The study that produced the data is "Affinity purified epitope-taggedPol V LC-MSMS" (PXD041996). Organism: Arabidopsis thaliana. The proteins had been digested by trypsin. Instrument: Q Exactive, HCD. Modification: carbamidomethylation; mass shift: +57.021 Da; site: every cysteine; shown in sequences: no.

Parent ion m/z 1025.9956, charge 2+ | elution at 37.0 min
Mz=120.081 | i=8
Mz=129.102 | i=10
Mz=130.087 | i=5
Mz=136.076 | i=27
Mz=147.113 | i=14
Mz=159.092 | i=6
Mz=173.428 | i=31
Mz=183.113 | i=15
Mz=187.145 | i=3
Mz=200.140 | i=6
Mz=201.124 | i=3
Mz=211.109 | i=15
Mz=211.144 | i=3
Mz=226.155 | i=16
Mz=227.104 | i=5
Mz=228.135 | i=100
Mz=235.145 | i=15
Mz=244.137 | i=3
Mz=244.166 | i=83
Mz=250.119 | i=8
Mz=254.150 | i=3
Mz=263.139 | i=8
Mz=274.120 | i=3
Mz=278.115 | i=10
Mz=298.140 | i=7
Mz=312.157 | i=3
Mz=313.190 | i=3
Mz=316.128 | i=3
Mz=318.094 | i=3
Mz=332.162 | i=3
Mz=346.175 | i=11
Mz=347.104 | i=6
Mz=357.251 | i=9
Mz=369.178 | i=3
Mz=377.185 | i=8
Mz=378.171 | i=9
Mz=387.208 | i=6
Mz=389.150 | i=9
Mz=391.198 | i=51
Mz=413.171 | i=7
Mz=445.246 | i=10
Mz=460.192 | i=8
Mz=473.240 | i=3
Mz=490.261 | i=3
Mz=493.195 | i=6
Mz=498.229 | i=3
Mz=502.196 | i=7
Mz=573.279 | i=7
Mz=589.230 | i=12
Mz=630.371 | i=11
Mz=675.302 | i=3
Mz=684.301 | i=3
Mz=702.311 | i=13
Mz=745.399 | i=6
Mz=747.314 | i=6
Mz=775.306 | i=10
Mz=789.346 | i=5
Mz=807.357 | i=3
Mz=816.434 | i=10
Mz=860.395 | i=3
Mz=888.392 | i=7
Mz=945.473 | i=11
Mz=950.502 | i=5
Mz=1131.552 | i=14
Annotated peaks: y(1) +K at 147.113, y(2) +P at 244.166, y(3) +I at 357.251, y(5) +CL at 630.371, y(6) +D at 745.399, y(7) +A at 816.434, y(8) +E at 945.473, y(8)²⁺ at 473.240, y(9) +W at 1131.552, b(2) +LN at 228.135, b(3) +Y at 391.198, b(7) at 807.357, y(1)-H2O at 129.102, y(1)-NH3 at 130.087, y(2)-H2O at 226.155, b(2)-NH3 at 211.109, b(6)-H2O at 702.311, b(7)-H2O at 789.346, a(2) at 200.140, SI-H2O internal at 183.113, SI internal at 201.124, IP internal at 211.144, YV-CO internal at 235.145, NY-CO internal at 250.119, YV internal at 263.139, CL internal at 274.120, NY internal at 278.115, WE internal at 316.128, DDS internal at 318.094, ADC internal at 347.104, NYV internal at 377.185, CLI internal at 387.208, DCL internal at 389.150, YVDD internal at 493.195, WEAD internal at 502.196, imm Y at 136.076, imm W at 159.092
Top hit: LNYVDDSIWEADCLIPK (0.99)
Molecular formula: C92H139N21O30S; Calculated monoisotopic mass: 2049.9717 Da; Precursor error: +2.4 ppm; Bond coverage: 11 of 16; Stretches of unproven order: L1-N2, V4-S7, C13-L14